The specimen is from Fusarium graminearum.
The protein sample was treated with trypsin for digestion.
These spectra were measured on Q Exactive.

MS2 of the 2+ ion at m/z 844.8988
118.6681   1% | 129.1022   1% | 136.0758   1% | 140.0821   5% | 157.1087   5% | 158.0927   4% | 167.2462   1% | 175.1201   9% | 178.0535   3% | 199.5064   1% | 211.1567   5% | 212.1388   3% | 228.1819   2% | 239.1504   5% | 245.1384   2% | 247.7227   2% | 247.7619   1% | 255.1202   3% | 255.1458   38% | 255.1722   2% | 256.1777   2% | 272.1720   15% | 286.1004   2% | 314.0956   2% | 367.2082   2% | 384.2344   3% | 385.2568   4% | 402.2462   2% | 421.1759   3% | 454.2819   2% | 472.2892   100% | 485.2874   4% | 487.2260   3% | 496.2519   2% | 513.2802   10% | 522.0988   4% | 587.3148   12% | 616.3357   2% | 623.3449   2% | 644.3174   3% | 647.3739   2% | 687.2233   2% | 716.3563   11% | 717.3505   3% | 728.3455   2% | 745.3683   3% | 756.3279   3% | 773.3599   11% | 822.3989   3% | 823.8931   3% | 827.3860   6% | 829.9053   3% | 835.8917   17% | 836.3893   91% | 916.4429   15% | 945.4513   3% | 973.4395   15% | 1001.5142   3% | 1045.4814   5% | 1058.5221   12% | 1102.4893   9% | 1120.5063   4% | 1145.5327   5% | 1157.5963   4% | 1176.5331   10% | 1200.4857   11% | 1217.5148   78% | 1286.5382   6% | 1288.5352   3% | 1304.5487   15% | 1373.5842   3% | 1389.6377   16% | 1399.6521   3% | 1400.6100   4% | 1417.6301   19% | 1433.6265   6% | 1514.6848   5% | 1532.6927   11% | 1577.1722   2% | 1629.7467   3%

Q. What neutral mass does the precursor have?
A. It comes to 1687.783 Da, via (m/z − 1.00728) × 2.

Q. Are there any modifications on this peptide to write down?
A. No modification to report.

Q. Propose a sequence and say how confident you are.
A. RVQEMEAEEDSLPR (prob. 99%)

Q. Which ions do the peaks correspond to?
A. 472.2892 -> y4, 836.3893 -> parent-NH3++, 1217.5148 -> b10, 255.1458 -> y2-NH3, 1417.6301 -> b12, 835.8917 -> parent-H2O++, 1389.6377 -> a12, 1304.5487 -> b11, 272.1720 -> y2, 916.4429 -> y8, 973.4395 -> b8, 587.3148 -> y5, 1200.4857 -> b10-NH3, 716.3563 -> y6, 773.3599 -> b6, 1532.6927 -> y13, 1176.5331 -> y10, 513.2802 -> b4, 1102.4893 -> b9, 175.1201 -> y1, 1286.5382 -> b11-H2O, 1433.6265 -> y12, 1514.6848 -> b13, 157.1087 -> y1-H2O, 239.1504 -> b2-NH3, 1045.4814 -> y9, 1400.6100 -> b12-NH3, 158.0927 -> y1-NH3, 485.2874 -> a4, 385.2568 -> y3, 487.2260 -> b8++, 745.3683 -> a6, 1288.5352 -> y11-NH3, 945.4513 -> a8, 756.3279 -> b6-NH3, 384.2344 -> b3, 644.3174 -> b5, 496.2519 -> b4-NH3, 454.2819 -> y4-H2O, 256.1777 -> b2, 228.1819 -> a2, 367.2082 -> b3-NH3